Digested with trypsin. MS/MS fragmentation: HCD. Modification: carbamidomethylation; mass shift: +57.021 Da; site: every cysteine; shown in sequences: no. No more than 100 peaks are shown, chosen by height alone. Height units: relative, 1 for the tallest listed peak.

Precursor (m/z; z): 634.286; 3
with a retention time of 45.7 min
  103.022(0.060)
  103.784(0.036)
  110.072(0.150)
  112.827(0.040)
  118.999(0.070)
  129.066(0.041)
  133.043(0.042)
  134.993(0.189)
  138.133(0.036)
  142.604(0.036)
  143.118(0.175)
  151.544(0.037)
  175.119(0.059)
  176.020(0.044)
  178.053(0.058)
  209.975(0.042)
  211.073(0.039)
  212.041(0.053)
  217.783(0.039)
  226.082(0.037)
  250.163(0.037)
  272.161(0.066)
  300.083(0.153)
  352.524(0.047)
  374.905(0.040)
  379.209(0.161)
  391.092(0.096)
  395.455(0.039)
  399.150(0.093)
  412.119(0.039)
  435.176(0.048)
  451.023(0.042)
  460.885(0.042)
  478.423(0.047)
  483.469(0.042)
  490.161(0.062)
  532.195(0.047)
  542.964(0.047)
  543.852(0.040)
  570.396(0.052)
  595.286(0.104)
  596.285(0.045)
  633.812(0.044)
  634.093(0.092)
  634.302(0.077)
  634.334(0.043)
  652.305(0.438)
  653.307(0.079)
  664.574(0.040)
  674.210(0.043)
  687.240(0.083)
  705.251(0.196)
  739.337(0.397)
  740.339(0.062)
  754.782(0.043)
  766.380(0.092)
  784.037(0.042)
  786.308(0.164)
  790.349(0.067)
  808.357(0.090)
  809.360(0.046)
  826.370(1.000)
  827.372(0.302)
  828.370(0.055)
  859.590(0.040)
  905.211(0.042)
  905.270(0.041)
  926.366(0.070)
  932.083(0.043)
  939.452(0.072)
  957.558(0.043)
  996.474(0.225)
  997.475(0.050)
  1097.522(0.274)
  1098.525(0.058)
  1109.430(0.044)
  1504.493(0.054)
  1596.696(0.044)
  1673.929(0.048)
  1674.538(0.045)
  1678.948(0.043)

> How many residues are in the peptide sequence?
Peptide length = 18 residues.

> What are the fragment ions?
175.12,y1
379.21,y3
595.29,y5
652.31,y6
739.34,y7
826.37,y8
939.45,y9
996.47,y10
1097.52,y11
391.09,b3
490.16,b4
705.25,b6
808.36,y8-18
687.24,b6-18
786.31,b7-18
272.16,internal-TGI
133.04,immonium C(cam)
596.29,y5+i
653.31,y6+i
740.34,y7+i
809.36,y8-18+i
827.37,y8+i
828.37,y8+2i
997.48,y10+i
1098.53,y11+i

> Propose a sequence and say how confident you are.
DDCVNTVTGISSGTDGFR (99%)

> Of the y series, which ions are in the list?
y1, y3, y5, y6, y7, y8, y9, y10 and y11.

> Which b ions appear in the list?
b3, b4 and b6.